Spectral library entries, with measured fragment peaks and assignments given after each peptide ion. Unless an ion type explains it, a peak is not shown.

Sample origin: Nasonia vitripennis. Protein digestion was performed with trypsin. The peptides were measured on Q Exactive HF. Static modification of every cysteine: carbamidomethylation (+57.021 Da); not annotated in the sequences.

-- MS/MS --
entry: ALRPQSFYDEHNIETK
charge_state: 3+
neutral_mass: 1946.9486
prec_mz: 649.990
Mass, Rel. Int., label
136.075, 76, immonium Y
147.112, 56, y1
185.128, 12, b2
200.139, 26, int. NI-CO
228.134, 15, int. NI
230.149, 19, y2-H2O
248.160, 100, y2
341.229, 18, b3
359.191, 14, y3-H2O
371.195, 27, y6++
426.714, 21, y7-H2O++
435.719, 16, y7++
494.234, 12, int. EHNI
566.340, 19, b5
586.325, 32, y5-H2O
604.332, 39, y5
643.989, 16, parent-H2O+++
644.314, 20, parent-NH3+++
653.369, 52, b6
672.821, 39, b11++
729.840, 100, b12++
741.392, 27, y6
786.381, 36, b13++
800.440, 61, b7
850.899, 40, b14++
852.422, 16, y7-H2O
870.434, 18, y7
901.412, 16, b15++
963.501, 13, b8
985.452, 37, y8
1078.528, 88, b9
1148.516, 22, y9
1207.575, 53, b10
Confidence: secure

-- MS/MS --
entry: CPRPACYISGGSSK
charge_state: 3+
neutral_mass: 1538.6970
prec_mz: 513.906
Mass, Rel. Int., label
129.102, 88, y1-H2O
130.086, 18, y1-NH3
133.043, 18, a1
136.076, 100, immonium Y
147.113, 32, y1
234.144, 16, y2
371.658, 13, b6++
435.219, 20, y5
522.251, 75, y6
582.278, 11, b5
635.339, 23, y7
742.310, 30, b6
798.397, 12, y8
877.379, 11, a7
905.373, 25, b7
Confidence: secure

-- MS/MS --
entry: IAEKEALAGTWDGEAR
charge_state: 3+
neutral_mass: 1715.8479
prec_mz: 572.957
Mass, Rel. Int., label
157.133, 29, a2
159.076, 11, int. GT
159.091, 55, immonium W
175.119, 32, y1
185.128, 25, b2
240.134, 32, int. EK-H2O
246.155, 41, y2
258.144, 20, int. EK
329.181, 5, int. AEK
358.653, 22, y6-NH3++
432.219, 82, y4
437.194, 13, y8-H2O++
442.265, 10, b4
547.246, 100, y5
642.345, 39, b6
733.323, 62, y6
755.426, 25, b7
793.386, 11, y15-H2O++
826.460, 15, b8
834.370, 14, y7
873.380, 20, y8-H2O
883.485, 13, b9
891.391, 27, y8
944.418, 16, y9-H2O
962.419, 19, y9
966.524, 14, b10-H2O
984.533, 5, b10
Confidence: secure

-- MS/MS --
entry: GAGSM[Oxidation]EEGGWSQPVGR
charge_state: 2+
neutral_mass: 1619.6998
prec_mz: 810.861
Mass, Rel. Int., label
129.065, 3, b2
175.118, 20, y1
186.088, 4, b3
226.119, 3, int. QP
232.140, 33, y2
331.206, 4, y3
356.152, 3, b5-CH4SO
428.261, 100, y4
556.315, 14, y5
643.353, 35, y6
678.237, 3, b7
829.423, 15, y7
886.447, 22, y8
943.473, 62, y9
1072.515, 33, y10
1201.556, 28, y11
1348.608, 4, y12
Confidence: secure

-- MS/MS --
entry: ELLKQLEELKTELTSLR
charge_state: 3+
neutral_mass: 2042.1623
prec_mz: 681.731
Mass, Rel. Int., label
173.128, 8, int. SL-CO
175.118, 17, y1
199.180, 8, int. LL-CO
201.123, 15, int. SL
215.139, 65, a2
225.122, 11, b2-H2O
227.175, 10, int. LL
242.185, 17, int. LK
243.133, 50, b2
356.217, 8, b3
474.277, 10, y8++
476.280, 24, y4
530.820, 7, y9++
589.367, 29, y5
595.342, 8, y10++
612.360, 7, b5
675.720, 40, parent-H2O+++
716.399, 17, y12++
718.410, 36, y6
771.433, 12, y13-H2O++
771.929, 23, y13-NH3++
780.433, 19, y13++
801.432, 7, y7-H2O
819.456, 100, y7
836.484, 8, b7-H2O
844.482, 25, y14++
854.500, 11, b7
901.028, 15, y15++
947.552, 29, y8
965.520, 7, b8-H2O
983.541, 13, b8
1060.617, 9, y9
1078.607, 8, b9-H2O
1096.630, 10, b9
Confidence: secure